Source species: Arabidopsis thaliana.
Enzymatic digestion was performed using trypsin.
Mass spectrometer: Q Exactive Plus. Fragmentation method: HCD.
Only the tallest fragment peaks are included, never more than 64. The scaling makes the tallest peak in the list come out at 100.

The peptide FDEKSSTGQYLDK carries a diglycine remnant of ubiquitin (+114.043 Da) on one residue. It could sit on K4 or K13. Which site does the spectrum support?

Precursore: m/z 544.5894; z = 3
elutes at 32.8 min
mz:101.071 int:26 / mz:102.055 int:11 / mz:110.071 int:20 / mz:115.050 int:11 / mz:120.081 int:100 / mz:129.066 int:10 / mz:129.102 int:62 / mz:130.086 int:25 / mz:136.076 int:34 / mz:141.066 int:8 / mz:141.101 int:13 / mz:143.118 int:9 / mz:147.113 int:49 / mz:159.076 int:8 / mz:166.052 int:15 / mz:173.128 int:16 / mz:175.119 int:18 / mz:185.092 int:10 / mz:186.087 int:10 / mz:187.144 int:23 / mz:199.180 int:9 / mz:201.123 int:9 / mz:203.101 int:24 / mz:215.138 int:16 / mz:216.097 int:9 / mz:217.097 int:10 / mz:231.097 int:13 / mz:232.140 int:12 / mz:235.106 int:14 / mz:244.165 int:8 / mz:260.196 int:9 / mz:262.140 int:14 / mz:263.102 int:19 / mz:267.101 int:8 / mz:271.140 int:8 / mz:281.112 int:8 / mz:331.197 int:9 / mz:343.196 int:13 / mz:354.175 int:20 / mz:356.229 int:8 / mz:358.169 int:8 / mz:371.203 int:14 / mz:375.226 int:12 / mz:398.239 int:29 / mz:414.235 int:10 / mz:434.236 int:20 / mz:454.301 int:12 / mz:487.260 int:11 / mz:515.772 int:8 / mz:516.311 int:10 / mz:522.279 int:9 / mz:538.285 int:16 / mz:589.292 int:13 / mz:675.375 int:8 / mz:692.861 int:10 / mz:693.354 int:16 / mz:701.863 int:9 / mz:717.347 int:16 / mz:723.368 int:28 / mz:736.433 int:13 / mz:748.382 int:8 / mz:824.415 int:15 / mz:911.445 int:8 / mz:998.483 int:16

site: K4 | peptide: FDEK(gg)SSTGQYLDK. The signal assigned to y1 at 147.113, y4 at 538.285 and y6 at 723.368 is compatible with K4 and not with K13.

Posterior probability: 99%
Fragment ions: imm(F) at 120.081, y1-H2O at 129.102, y1 at 147.113, imm(Y) at 136.076, y6 at 723.368, imm(Q) at 101.071, y1-NH3 at 130.086, b2 at 263.102, y4 at 538.285, y9 at 998.483, y7 at 824.415, y2 at 262.140, a2 at 235.106, y3 at 375.226, imm(E) at 102.055, y8 at 911.445